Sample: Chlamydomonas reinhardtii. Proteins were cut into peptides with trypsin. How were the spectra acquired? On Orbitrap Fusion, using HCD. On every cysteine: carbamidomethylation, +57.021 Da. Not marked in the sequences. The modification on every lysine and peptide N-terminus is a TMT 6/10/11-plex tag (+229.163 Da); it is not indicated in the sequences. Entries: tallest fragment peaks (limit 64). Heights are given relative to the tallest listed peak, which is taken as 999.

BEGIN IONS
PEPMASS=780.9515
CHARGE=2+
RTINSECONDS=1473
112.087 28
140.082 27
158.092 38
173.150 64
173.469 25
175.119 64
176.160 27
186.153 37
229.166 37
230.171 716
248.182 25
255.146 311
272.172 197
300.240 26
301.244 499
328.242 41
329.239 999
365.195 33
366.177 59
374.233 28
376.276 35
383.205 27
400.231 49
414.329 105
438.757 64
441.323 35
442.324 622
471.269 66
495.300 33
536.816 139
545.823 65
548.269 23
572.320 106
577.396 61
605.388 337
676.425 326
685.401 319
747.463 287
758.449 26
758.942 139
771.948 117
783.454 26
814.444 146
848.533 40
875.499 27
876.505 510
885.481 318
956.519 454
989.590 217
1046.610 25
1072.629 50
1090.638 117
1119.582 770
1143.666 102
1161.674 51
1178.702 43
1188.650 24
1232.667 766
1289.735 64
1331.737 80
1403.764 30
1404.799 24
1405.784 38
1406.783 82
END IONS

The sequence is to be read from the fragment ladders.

The precursor ion (m/z 780.9515, charge 2+) has a neutral mass of 1559.888 Da.

y ions in order from the C-terminus, measured from water plus a proton (19.018):
y1 175.119: +156.101 = R
y2 272.172: +97.053 = P
y3 400.231: +128.059 = Q
y4 471.269: +71.038 = A
y5 572.320: +101.051 = T
y6 685.401: +113.081 = L/I
y7 814.444: +129.043 = E
y8 885.481: +71.037 = A
y9 956.519: +71.038 = A
y10 1119.582: +163.063 = Y
y11 1232.667: +113.085 = L/I
Step from the last y ion to MH+: 328.23 = V with the terminal +229.16

The b-ion series, read from the N-terminus, with a start of 1.007 (one proton):
b1 329.239: +328.232 = V with the terminal +229.16
b2 442.324: +113.085 = L/I
b3 605.388: +163.064 = Y
b4 676.425: +71.037 = A
b5 747.463: +71.038 = A
b6 876.505: +129.042 = E
b7 989.590: +113.085 = L/I
b8 1090.638: +101.048 = T
b9 1161.674: +71.036 = A
b10 1289.735: +128.061 = Q
Delta (MH+ - H2O - last b): 253.15 = possibly P + R (order not shown)

The matching sequence is VIYAAELTAQPR, which has a calculated mass of 1559.887 Da. The masses do not tell L from I, so that choice is not read from the ladders.

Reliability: almost certain, 99%
Matched peaks:
- 112.09: R-NH3 immonium
- 158.09: y1-NH3
- 175.12: y1
- 230.17: tag ion
- 255.15: y2-NH3
- 272.17: y2
- 301.24: a1
- 329.24: b1
- 383.21: y3-NH3
- 400.23: y3
- 414.33: a2
- 442.32: b2
- 471.27: y4
- 572.32: y5
- 577.40: a3
- 605.39: b3
- 676.43: b4
- 685.40: y6
- 747.46: b5
- 771.95: parent-H2O²⁺
- 814.44: y7
- 876.51: b6
- 885.48: y8
- 956.52: y9
- 989.59: b7
- 1072.63: b8-H2O
- 1090.64: b8
- 1119.58: y10
- 1143.67: b9-H2O
- 1161.67: b9
- 1232.67: y11
- 1289.74: b10